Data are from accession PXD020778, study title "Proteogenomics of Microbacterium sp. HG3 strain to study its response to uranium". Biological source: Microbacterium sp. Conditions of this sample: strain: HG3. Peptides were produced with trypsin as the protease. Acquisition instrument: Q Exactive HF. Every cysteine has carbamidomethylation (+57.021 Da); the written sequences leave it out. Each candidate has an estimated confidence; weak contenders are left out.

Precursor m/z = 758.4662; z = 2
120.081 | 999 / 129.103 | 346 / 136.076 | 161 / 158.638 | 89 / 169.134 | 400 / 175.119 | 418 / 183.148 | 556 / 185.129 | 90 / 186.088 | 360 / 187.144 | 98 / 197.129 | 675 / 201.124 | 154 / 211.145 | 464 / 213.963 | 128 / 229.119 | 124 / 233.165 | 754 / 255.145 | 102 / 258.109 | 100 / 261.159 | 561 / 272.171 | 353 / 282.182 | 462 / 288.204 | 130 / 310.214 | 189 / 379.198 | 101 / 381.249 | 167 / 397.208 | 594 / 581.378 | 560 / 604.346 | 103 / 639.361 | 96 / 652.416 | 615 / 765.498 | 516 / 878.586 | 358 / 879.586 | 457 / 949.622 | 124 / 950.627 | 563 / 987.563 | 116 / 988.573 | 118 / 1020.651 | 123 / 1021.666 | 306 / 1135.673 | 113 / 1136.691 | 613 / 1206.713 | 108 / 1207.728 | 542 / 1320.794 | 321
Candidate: VPLADAALLAPVIPR
P(correct): 99%
Elemental formula: C71H122N18O18; Matched intensity: 42%; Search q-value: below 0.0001; Order taken from the database: V1-P2, P11-I13
Peak identities: 169.134 (a2); 175.119 (y1); 197.129 (b2); 255.145 (y2-NH3); 258.109 (internal-ADA); 272.171 (y2); 282.182 (internal-PLA); 310.214 (b3); 381.249 (b4); 397.208 (internal-PLAD); 581.378 (y5); 652.416 (y6); 765.498 (y7); 878.586 (y8); 949.622 (y9); 1020.651 (y10); 1135.673 (y11); 1206.713 (y12)